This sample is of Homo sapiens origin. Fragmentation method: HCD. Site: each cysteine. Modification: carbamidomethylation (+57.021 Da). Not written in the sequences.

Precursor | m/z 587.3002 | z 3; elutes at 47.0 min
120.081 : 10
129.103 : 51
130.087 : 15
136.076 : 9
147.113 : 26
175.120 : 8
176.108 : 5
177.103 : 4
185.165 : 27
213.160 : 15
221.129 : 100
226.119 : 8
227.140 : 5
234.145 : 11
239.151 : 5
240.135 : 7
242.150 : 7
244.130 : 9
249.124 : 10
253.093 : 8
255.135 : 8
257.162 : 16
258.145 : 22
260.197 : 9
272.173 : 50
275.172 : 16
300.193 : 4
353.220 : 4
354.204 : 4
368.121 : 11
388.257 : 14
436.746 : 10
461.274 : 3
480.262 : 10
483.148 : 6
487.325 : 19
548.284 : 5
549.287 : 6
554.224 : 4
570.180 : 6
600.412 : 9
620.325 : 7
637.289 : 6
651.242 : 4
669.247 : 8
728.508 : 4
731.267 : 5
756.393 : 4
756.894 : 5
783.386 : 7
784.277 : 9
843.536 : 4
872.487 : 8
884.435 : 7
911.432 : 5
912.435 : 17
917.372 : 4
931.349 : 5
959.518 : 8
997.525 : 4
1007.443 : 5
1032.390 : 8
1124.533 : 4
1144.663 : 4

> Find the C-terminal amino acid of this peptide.
The residue is lysine (K).

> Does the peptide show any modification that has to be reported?
Negative.

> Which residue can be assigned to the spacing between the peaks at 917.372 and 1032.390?
The gap equals 115.018 and corresponds to aspartate (D), which has a residue mass of 115.027.

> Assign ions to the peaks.
147.113 (y(1)), 275.172 (y(2)), 388.257 (y(3)), 487.325 (y(4)), 600.412 (y(5)), 728.508 (y(6)), 843.536 (y(7)), 1144.663 (y(10)), 756.393 (y(13)++), 249.124 (b(2)), 731.267 (b(6)), 917.372 (b(8)), 1032.390 (b(9)), 637.289 (b(11)++), 129.103 (y(1)-H2O), 130.087 (y(1)-NH3), 257.162 (y(2)-H2O), 258.145 (y(2)-NH3), 221.129 (a(2)), 368.121 (internal DDH), 483.148 (internal DDHD), 120.081 (immonium F), 756.894 (y(13)++ 13C)

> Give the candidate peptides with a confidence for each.
1) TFDDHDSVDKIVIQK | 99%

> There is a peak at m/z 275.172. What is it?
mz=275.172; ion=y(2); description=the last 2 residues (QK), charge 1+

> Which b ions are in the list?
b2, b6, b8, b9 and b11.

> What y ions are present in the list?
y1, y2, y3, y4, y5, y6, y7, y10 and y13.